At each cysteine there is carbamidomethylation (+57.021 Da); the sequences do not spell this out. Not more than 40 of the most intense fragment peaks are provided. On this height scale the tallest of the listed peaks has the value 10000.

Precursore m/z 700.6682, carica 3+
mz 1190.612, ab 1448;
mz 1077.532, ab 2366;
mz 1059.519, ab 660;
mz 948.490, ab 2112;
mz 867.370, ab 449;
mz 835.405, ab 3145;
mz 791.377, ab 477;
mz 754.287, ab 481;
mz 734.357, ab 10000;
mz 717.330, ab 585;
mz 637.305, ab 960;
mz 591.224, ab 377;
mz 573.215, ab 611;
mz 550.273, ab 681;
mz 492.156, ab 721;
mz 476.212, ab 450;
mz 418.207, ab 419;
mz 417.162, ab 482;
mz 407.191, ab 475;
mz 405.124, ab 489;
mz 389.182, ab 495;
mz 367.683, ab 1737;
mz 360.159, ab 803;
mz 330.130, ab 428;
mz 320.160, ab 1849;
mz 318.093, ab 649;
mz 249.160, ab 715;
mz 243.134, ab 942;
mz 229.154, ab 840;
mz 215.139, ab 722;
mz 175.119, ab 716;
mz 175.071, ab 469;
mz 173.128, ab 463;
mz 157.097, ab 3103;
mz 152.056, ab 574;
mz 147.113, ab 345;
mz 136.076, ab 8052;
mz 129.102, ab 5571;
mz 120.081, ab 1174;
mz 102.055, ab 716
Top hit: (carb)-LYSSSDDVIELTPSNFNR, probability 0.99
Modified residues: carbamylation on the N-terminus; Mass error: +1.0 ppm; Explained intensity: 88%; Bond coverage: 11 of 17; Residues the ladder does not order: S4-V8, N15-N17
Peaks accounted for:
102.055: immonium E
120.081: immonium F
129.102: a1
136.076: immonium Y
157.097: b1
175.071: int. SS
175.119: y1
215.139: int. LT
243.134: int. IE
318.093: int. SDD
320.160: b2
330.130: int. DDV
367.683: y6(2+)
389.182: b3-H2O
405.124: int. SSDD
407.191: b3
417.162: int. SDDV
418.207: y7(2+)
476.212: b4-H2O
550.273: y4
637.305: y5
717.330: y6-NH3
734.357: y6
835.405: y7
948.490: y8
1059.519: y9-H2O
1077.532: y9
1190.612: y10

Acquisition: The biological source of the sample is Homo sapiens. Tissue lysis, tryptic digestion, phosphopeptide enrichment, LC-MS/MS on a Q Exactive. Sample conditions: method: Q Exactive. The data were collected using HCD fragmentation.